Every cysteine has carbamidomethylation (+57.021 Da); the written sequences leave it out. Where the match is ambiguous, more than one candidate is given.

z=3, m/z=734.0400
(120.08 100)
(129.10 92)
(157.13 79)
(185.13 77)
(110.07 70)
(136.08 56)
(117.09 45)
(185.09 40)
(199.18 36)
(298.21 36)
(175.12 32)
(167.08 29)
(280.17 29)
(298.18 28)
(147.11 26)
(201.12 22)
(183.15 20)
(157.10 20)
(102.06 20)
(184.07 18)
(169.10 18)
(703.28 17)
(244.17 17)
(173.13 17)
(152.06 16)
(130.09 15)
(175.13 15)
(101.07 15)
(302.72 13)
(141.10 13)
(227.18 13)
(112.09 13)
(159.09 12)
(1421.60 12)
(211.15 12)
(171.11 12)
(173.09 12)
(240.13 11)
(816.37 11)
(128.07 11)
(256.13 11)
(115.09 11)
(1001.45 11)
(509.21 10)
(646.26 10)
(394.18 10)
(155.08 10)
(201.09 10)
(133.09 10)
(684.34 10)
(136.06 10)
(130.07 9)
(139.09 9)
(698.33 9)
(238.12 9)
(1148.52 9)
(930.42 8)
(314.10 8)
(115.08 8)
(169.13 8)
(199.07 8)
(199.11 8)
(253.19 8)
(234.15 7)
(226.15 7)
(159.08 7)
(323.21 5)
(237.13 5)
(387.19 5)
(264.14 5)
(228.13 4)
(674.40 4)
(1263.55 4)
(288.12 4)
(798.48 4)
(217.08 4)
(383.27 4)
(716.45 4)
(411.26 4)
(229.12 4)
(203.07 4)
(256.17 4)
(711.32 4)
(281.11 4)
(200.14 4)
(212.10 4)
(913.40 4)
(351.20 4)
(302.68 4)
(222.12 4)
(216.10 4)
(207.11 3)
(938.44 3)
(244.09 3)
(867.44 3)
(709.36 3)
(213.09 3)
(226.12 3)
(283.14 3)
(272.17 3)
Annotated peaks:
mz,ion
147.11,y1
234.15,y2
394.18,y3
509.21,y4
646.26,y5
703.28,y6
816.37,y7
930.42,y8
1001.45,y9
1148.52,y10
1263.55,y11
1421.60,y13
711.32,y13^2+
185.13,b2
298.21,b3
129.10,y1-H2O
130.09,y1-NH3
913.40,y8-NH3
157.13,a2
238.12,internal APS-H2O
256.13,internal APS
280.17,internal PSI-H2O
298.18,internal PSI
387.19,internal LSAD
411.26,internal PSIL
110.07,imm. H
120.08,imm. F
Hits: {"AIIAPSILSADFANLGHDCSK": "almost certain"}
Calculated monoisotopic mass: 2199.0994 Da
Matched intensity: 46%
Backbone bonds with an ion: 14 of 20
Taxon: Neurospora crassa
Precursor neutral mass: 2199.098 Da

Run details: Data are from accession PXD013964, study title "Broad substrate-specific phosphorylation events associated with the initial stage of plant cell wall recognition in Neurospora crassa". Organism of origin: Neurospora crassa. The sample: strain: FGSC 2489; genotype: wild type; medium: Vogel's salts, pre-grown on 2% sucrose; treatment: glucomannodextrins; dose: 2 mM; time: 2 minute; extract: IMAC phosphopeptide enrichment. enzyme=trypsin. Source instrument: Q Exactive.